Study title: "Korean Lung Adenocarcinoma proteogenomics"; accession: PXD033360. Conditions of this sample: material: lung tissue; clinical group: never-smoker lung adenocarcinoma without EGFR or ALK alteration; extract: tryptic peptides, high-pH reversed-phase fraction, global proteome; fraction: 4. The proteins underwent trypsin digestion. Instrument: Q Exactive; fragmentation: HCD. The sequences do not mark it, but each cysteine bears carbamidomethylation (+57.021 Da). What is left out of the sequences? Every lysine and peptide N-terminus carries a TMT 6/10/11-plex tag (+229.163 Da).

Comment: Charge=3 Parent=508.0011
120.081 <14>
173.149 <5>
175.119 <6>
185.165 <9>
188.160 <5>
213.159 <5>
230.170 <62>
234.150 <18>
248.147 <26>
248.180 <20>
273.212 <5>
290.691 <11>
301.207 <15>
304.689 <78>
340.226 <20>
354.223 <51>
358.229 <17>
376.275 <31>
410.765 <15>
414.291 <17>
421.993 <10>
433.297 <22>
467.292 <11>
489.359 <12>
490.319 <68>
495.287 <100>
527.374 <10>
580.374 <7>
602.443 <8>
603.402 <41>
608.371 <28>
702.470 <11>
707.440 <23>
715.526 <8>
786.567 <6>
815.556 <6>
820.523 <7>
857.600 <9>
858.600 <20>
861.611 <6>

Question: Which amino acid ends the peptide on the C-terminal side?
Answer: Lysine, K.

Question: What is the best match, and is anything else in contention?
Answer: QHLVLVLGGK
Assignment confidence: very strong
Lower-ranked matches: -

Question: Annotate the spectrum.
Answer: 376.275 is y1, 433.297 is y2, 490.319 is y3, 603.402 is y4, 702.470 is y5, 815.556 is y6, 358.229 is b1, 495.287 is b2, 248.147 is b2++, 608.371 is b3, 304.689 is b3++, 707.440 is b4, 354.223 is b4++, 820.523 is b5, 410.765 is b5++, 467.292 is a2, 580.374 is a3, 185.165 is int. LV-CO, 213.159 is int. LV, 230.170 is whole tag